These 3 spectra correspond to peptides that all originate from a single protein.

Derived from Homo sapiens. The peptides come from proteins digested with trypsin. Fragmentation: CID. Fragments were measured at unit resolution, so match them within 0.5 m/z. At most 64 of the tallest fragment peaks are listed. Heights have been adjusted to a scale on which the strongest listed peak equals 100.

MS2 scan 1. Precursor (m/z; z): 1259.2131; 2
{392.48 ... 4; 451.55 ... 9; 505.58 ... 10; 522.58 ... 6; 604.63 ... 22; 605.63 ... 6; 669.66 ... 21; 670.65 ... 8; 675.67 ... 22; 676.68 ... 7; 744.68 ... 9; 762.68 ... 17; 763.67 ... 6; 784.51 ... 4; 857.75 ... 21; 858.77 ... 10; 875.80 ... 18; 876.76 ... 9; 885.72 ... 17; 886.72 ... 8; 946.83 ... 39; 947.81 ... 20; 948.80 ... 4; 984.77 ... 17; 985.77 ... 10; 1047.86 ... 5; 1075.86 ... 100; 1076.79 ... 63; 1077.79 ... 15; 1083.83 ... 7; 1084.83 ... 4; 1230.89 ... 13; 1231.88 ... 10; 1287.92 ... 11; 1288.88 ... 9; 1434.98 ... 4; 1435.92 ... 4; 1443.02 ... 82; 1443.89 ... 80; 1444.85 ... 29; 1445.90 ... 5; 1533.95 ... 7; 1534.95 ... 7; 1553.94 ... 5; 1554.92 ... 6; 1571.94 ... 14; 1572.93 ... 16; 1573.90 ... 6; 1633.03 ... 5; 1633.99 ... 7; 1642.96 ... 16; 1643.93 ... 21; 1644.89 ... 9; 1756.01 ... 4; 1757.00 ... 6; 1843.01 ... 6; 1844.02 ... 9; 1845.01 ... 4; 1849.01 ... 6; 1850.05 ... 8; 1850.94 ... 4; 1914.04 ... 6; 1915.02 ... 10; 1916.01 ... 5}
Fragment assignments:
392.48	b1
451.55	y1
505.58	b2
522.58	y2
604.63	b3
605.63	b3 isotope
669.66	y3
670.65	y3 isotope
675.67	b4
676.68	b4 isotope
744.68	b5-H2O
762.68	b5
763.67	b5 isotope
857.75	b6-H2O
858.77	b6-H2O isotope
875.80	b6
876.76	b6 isotope
885.72	y5
886.72	y5 isotope
946.83	b7
947.81	b7 isotope
984.77	y6
985.77	y6 isotope
1047.86	a8
1075.86	b8
1076.79	b8 isotope
1083.83	y7
1084.83	y7 isotope
1230.89	y8
1231.88	y8 isotope
1287.92	b10
1288.88	b10 isotope
1434.98	b11
1435.92	b11 isotope
1443.02	y10
1443.89	y10 isotope
1533.95	b12
1534.95	b12 isotope
1553.94	y11-H2O
1571.94	y11
1572.93	y11 isotope
1633.03	b13
1642.96	y12
Rank 1: (+304.21)-SLVASLAEPDFVVTDFAK(+304.21), probability 99%

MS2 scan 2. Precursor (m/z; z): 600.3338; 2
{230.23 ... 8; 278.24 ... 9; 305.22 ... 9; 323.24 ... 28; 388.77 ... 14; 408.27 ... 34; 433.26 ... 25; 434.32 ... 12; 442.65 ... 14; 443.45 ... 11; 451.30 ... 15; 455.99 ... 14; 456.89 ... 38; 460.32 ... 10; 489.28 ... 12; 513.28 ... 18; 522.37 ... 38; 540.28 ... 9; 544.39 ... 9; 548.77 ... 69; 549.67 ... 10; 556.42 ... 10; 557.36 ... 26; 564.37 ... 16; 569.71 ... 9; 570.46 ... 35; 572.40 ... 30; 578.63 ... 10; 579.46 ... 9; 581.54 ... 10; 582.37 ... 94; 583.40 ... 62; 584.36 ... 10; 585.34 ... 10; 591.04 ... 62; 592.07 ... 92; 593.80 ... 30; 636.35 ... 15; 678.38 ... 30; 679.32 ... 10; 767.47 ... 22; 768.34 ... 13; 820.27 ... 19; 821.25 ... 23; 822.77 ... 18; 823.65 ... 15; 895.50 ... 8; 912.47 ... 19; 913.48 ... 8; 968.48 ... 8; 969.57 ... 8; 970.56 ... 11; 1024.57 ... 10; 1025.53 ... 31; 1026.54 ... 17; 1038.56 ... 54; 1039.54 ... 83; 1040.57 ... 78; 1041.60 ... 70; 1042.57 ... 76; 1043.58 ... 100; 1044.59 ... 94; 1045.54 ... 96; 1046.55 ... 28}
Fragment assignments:
433.26	b1
456.89	b5^2
522.37	y4
564.37	b2
591.04	p-H2O^2
636.35	y5
678.38	b3
679.32	b3 isotope
767.47	y6
768.34	y6 isotope
895.50	b5-NH3
912.47	b5
913.48	b5 isotope
1025.53	b6
1026.54	b6 isotope
Rank 1: (+304.21)-QMNPHIR, probability 95%

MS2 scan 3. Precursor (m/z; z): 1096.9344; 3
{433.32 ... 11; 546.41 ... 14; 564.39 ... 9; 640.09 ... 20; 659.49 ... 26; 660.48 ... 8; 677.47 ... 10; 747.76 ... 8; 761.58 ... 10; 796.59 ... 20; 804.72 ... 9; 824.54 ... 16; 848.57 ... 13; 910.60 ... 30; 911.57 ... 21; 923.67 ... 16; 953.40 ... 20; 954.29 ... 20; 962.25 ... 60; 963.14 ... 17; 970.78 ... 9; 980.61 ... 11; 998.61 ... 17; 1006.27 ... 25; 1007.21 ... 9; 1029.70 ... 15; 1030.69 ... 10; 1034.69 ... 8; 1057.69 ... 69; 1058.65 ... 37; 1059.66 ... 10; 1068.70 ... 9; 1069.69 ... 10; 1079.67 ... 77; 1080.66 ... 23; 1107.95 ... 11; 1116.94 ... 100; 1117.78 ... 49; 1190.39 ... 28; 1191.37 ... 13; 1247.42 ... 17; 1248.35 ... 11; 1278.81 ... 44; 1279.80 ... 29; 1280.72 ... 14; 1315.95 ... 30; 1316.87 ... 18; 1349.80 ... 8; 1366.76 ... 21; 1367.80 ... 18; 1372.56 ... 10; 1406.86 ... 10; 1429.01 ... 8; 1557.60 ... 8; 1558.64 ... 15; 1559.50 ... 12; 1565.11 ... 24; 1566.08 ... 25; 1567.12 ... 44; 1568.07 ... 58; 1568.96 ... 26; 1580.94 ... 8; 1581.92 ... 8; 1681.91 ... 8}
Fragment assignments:
433.32	b1
546.41	b2
640.09	y8^2
659.49	b3
660.48	b3 isotope
761.58	y4
796.59	b4
804.72	b11^2
848.57	y5
910.60	b5
911.57	b5 isotope
962.25	y15^2
970.78	b15^2
1006.27	b16^2
1029.70	a6
1034.69	y6
1057.69	b6
1058.65	b6 isotope
1116.94	y18^2
1190.39	y19^2
1247.42	y20^2
1278.81	y8
1279.80	y8 isotope
1315.95	y21^2
1366.76	b9
1367.80	b9 isotope
1372.56	y22^2
1406.86	y10
1429.01	y23^2
1580.94	y12
1581.92	y12 isotope
1681.91	y13
Rank 1: (+304.21)-QLLHNFPPDQLTSSGAPFWSGPK(+304.21)R, probability 99%

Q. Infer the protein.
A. Ubiquitin-like modifier-activating enzyme 1 (UBA1, P22314).

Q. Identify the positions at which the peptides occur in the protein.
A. SLVASLAEPDFVVTDFAK (305-322), QMNPHIR (538-544), QLLHNFPPDQLTSSGAPFWSGPKR (724-747).

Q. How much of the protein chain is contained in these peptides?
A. Together they cover 49 out of 1058 residues (5%).